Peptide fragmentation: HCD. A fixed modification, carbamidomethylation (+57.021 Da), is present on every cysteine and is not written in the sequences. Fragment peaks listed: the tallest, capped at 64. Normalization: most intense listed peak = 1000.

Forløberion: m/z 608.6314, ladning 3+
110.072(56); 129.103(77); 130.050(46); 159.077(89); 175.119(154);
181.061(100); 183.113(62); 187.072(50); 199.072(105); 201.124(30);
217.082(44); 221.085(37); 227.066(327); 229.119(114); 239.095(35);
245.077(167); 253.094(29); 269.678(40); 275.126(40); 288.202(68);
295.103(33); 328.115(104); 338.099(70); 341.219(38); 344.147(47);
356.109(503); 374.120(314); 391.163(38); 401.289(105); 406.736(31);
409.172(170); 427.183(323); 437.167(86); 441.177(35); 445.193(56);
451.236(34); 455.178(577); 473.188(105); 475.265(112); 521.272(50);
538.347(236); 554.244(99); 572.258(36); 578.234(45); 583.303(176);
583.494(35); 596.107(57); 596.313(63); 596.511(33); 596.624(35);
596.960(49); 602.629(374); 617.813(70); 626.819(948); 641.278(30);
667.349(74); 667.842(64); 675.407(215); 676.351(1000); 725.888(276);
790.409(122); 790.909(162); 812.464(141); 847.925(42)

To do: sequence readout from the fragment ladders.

Precursor (3+) at m/z 608.6314: neutral mass 1822.872 Da.

y series, C-terminal end first, starting from the mass of water plus a proton (19.018):
y1 175.119: +156.101 = R
y2 288.202: +113.083 = L/I
y3 401.289: +113.087 = L/I
y4 538.347: +137.058 = H
y5 675.407: +137.060 = H
y6 812.464: +137.057 = H
Remaining mass between the last y ion and MH+: 1011.42 = residues left unassigned

Reading from the N-terminal end, the b series starts at a proton (1.007):
b2 245.077: +244.070 = a gap that may be D + E, or M(+15.99) + P (this step gives no order)
b3 374.120: +129.043 = E
b4 473.188: +99.068 = V
b5 572.258: +99.070 = V

The complement of y 812.464 lies 440.16 from b 572.258: residues left unassigned

Sequence with mass gaps: [gap 244.070]EVV[gap 440.16]HHHLLR. L is written for L/I.

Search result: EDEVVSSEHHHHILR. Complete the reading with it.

ED weighs 244.070, for the gap of 244.070.
SSEH weighs 440.166, for the gap of 440.16.
The whole peptide comes to 1822.871 Da, against 1822.872 measured.

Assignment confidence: 0.99
Ion assignments: y1 (175.12) | y2 (288.20) | y3 (401.29) | y4 (538.35) | y4++ (269.68) | y5 (675.41) | y6 (812.46) | y6++ (406.74) | y7++ (475.27) | y9++ (583.30) | y10++ (626.82) | y11++ (676.35) | y12++ (725.89) | y13++ (790.41) | y14++ (847.93) | b2 (245.08) | b3 (374.12) | b4 (473.19) | b5 (572.26) | y10-H2O++ (617.81) | y11-H2O++ (667.35) | y11-NH3++ (667.84) | b2-H2O (227.07) | b3-H2O (356.11) | b4-H2O (455.18) | b5-H2O (554.24) | b6-H2O (641.28) | a2 (217.08) | a4 (445.19) | p-H2O+++ (602.63) | int. EV-CO (201.12) | int. EV (229.12) | int. HH (275.13) | int. DEV (344.15) | int. SSEH (441.18) | Imm-H (110.07) | y13++ 13C (790.91)